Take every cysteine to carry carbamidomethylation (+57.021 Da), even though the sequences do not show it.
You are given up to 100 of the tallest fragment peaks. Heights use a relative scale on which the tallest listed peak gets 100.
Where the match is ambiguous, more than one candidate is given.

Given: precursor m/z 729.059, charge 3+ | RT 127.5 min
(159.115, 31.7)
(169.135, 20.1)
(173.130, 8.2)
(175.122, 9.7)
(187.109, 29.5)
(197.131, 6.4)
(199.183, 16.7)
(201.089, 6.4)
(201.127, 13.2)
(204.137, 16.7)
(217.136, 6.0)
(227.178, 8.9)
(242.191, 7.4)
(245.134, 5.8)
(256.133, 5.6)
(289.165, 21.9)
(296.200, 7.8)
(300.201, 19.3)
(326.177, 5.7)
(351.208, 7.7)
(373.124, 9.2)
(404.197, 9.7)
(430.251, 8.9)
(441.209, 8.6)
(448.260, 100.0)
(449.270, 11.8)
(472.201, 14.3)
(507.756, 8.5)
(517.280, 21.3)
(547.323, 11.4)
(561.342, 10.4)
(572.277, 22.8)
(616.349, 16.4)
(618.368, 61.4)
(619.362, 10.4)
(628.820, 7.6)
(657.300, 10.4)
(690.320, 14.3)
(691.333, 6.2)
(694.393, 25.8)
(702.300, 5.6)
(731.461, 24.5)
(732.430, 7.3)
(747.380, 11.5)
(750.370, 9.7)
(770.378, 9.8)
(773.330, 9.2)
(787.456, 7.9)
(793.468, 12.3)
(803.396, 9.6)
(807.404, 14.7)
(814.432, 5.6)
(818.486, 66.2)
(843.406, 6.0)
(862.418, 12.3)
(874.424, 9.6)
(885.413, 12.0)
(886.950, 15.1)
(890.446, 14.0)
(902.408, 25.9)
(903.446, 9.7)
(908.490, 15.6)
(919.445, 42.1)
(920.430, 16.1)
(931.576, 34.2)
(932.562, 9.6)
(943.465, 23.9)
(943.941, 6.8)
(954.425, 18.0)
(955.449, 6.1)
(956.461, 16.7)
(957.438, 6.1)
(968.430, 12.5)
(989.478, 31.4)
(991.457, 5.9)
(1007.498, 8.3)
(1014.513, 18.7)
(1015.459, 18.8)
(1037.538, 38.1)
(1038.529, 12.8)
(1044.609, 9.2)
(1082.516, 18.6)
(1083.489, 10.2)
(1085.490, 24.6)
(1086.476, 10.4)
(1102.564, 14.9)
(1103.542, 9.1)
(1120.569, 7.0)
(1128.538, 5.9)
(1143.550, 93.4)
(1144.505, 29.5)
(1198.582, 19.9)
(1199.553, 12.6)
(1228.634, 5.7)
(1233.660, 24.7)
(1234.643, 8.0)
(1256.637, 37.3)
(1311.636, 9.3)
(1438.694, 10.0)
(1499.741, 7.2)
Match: SVLISSVSTLLEADLGQHCR 0.90
Molecular formula: C92H157N27O32S | Matched intensity: 15% | Protein: Unhealthy ribosome biogenesis protein 2 homolog (URB2, Q14146) | Position in protein: 1114-1133
Annotation: y1 (175.122), y3 (472.201), y5 (657.300), y6 (770.378), y7 (885.413), y8 (956.461), y9 (1085.490), y10 (1198.582), y11 (1311.636), y13 (1499.741), y13^2 (750.370), y15^2 (843.406), y16^2 (886.950), y17^2 (943.465), b2 (187.109), a2 (159.115)

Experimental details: Biological source: Homo sapiens. Digestion of the proteins employed trypsin. Mass spectrometer: Q Exactive. Fragmentation method: HCD.